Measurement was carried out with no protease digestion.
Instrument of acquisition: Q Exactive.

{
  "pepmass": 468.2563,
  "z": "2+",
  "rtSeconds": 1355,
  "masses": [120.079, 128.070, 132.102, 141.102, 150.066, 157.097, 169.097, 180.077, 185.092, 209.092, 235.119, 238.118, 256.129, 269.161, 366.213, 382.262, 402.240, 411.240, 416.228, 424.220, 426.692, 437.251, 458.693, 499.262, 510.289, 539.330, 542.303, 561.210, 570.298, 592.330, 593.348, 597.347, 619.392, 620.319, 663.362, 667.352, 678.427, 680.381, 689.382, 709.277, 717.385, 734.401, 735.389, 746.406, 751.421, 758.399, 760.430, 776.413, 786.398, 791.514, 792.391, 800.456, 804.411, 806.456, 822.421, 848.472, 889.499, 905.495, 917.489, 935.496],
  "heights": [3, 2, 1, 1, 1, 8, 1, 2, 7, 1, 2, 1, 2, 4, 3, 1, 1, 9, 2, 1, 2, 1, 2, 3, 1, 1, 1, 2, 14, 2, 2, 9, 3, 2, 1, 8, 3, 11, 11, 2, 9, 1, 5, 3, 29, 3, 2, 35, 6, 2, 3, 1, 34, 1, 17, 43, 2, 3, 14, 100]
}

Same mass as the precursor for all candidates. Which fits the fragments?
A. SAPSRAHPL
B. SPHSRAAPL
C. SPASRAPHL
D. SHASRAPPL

Choice C, SPASRAPHL.

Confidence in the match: very strong
Annotated peaks: 132.102: y1; 141.102: PA-28 internal; 157.097: a2; 169.097: PA internal; 185.092: b2; 235.119: PH internal; 238.118: b3-18; 256.129: b3; 269.161: y2; 366.213: y3; 416.228: y8-17^2; 437.251: y4; 499.262: b5; 542.303: a6; 570.298: b6; 593.348: y5; 663.362: y6-17; 667.352: b7; 680.381: y6; 734.401: y7-17; 751.421: y7; 776.413: a8; 786.398: b8-18; 804.411: b8; 848.472: y8